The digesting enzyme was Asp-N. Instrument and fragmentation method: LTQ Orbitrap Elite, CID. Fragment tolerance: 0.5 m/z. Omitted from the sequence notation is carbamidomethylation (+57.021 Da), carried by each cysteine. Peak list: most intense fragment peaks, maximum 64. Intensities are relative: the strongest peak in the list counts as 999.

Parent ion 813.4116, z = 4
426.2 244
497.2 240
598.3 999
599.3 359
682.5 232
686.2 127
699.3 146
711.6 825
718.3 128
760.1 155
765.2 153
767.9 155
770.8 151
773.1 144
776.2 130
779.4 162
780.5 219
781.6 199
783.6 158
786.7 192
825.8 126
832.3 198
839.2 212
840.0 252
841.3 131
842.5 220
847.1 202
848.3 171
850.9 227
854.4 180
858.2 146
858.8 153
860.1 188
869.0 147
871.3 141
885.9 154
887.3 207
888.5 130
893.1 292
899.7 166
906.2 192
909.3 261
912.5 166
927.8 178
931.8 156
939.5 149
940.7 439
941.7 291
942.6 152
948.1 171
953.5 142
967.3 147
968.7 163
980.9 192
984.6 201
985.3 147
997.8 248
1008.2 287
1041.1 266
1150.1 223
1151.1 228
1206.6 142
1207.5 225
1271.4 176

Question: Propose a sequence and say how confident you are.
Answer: DIAQKSKAEAESLYQSKYEELQITAGRHG (prob. 99%)

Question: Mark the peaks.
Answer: 426.2 (y4), 497.2 (y5), 598.3 (y6), 599.3 (y6 isotope), 767.9 (b14^2+), 832.3 (b15^2+), 842.5 (b8), 858.8 (y15^2+), 939.5 (b17^2+), 940.7 (y16^2+), 1150.1 (b20^2+), 1206.6 (b21^2+)

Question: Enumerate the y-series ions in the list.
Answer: y4, y5, y6, y15 and y16.

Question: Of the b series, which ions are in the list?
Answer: b8, b14, b15, b17, b20 and b21.

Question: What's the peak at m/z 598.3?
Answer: m/z 598.3 is due to y6, that is, the last 6 residues (TAGRHG), charge 1+.

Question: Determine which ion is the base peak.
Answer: Ion y6 is the peak at m/z 598.3: the last 6 residues (TAGRHG), charge 1+.